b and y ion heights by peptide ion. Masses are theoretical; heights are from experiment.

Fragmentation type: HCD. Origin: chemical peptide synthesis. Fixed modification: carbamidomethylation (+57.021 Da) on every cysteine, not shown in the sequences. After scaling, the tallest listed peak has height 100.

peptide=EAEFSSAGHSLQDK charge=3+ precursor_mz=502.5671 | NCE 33
147.113 (27%) (y(1)+)
201.087 (17%) (b(2)+)
262.140 (32%) (y(2)+)
330.130 (3%) (b(3)+)
364.190 (14%) (y(6)++)
390.198 (9%) (y(3)+)
392.701 (21%) (y(7)++)
428.220 (28%) (y(8)++)
471.736 (57%) (y(9)++)
503.282 (16%) (y(4)+)
515.252 (100%) (y(10)++)
588.786 (36%) (y(11)++)
590.314 (32%) (y(5)+)
653.307 (7%) (y(12)++)
688.826 (3%) (y(13)++)
727.373 (10%) (y(6)+)
784.395 (19%) (y(7)+)
855.432 (11%) (y(8)+)
942.464 (9%) (y(9)+)
1029.496 (7%) (y(10)+)

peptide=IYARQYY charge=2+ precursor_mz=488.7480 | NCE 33
182.081 (100%) (y(1)+)
277.155 (28%) (b(2)+)
345.145 (3%) (y(2)+)
432.206 (11%) (y(6)++)
473.203 (15%) (y(3)+)
504.293 (7%) (b(4)+)
629.304 (8%) (y(4)+)
632.352 (9%) (b(5)+)
700.341 (100%) (y(5)+)
795.415 (12%) (b(6)+)
863.405 (82%) (y(6)+)

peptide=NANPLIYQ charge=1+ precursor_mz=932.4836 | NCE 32
186.087 (100%) (b(2)+)
300.130 (62%) (b(3)+)
397.183 (88%) (b(4)+)
510.267 (75%) (b(5)+)
623.351 (39%) (b(6)+)
633.361 (54%) (y(5)+)

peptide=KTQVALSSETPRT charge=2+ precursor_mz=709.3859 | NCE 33
230.150 (15%) (b(2)+)
276.167 (1%) (y(2)+)
358.208 (12%) (b(3)+)
373.219 (21%) (y(3)+)
457.277 (13%) (b(4)+)
474.267 (22%) (y(4)+)
528.314 (12%) (b(5)+)
594.815 (2%) (y(11)++)
603.310 (7%) (y(5)+)
641.398 (9%) (b(6)+)
649.857 (4%) (b(12)++)
690.342 (25%) (y(6)+)
728.430 (3%) (b(7)+)
777.374 (71%) (y(7)+)
815.462 (1%) (b(8)+)
890.458 (55%) (y(8)+)
944.505 (4%) (b(9)+)
961.495 (100%) (y(9)+)
1045.552 (3%) (b(10)+)
1060.563 (44%) (y(10)+)
1188.622 (31%) (y(11)+)
1289.670 (27%) (y(12)+)

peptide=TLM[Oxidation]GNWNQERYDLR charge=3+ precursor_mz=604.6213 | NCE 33
175.119 (8%) (y(1)+)
215.139 (16%) (b(2)+)
288.203 (100%) (y(2)+)
361.701 (1%) (y(5)++)
362.174 (2%) (b(3)+)
490.251 (2%) (y(7)++)
533.239 (2%) (b(5)+)
547.273 (6%) (y(8)++)
566.293 (2%) (y(4)+)
640.313 (10%) (y(9)++)
697.334 (8%) (y(10)++)
725.845 (64%) (y(11)++)
799.362 (52%) (y(12)++)
855.904 (2%) (y(13)++)